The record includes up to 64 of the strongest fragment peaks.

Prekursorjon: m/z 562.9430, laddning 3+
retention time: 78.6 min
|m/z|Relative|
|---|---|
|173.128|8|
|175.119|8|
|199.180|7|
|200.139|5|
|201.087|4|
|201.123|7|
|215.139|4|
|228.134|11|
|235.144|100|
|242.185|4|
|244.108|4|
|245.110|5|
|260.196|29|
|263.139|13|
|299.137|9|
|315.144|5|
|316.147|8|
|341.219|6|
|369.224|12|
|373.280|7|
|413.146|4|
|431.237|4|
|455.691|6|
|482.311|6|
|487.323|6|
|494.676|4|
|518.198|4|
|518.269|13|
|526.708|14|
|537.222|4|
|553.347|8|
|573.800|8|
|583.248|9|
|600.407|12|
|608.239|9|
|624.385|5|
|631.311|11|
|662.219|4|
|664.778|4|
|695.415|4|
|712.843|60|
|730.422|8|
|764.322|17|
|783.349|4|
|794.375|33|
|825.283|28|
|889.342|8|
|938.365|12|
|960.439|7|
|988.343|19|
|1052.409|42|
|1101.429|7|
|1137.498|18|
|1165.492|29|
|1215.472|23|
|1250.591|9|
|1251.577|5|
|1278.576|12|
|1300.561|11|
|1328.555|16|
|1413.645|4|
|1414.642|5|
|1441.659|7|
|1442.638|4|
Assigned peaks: 260.196: y2 +IK, 373.280: y3 +L, 487.323: y4 +N, 600.407: y5 +I, 573.800: y9 2+, 631.311: y10 2+ +D, 712.843: y11 2+ +Y, 794.375: y12 2+ +Y, 263.139: b2 +VY, 242.185: y2-H2O, 235.144: a2, 341.219: INL internal
Candidate: VYYDRDC[Carbamidomethyl]DINLIK
Match confidence: 99%
Next best: none
Modifications: carbamidomethylation on C7 | Theoretical neutral mass: 1685.8083 Da | Share of listed intensity explained: 37% | Cleavages seen: 8 of 12 | Protein: Ketol-acid reductoisomerase (NADP(+)) (ilvC, Q5LTP7) | Taxon: Ruegeria pomeroyi | Measured neutral mass: 1685.807 Da

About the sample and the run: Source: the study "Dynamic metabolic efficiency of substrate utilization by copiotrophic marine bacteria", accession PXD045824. Organisms in this study: Alteromonas macleodii and Ruegeria pomeroyi DSS-3. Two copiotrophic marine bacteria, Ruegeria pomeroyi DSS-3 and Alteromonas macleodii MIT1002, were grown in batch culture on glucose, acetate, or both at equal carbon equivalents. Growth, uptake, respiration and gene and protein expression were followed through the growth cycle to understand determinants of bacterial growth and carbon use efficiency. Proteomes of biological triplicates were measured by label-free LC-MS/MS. Sample details: strain: DSS-3; material: cells; medium: acetate. Digestion protease: trypsin. The mass spectrometer was Orbitrap Fusion.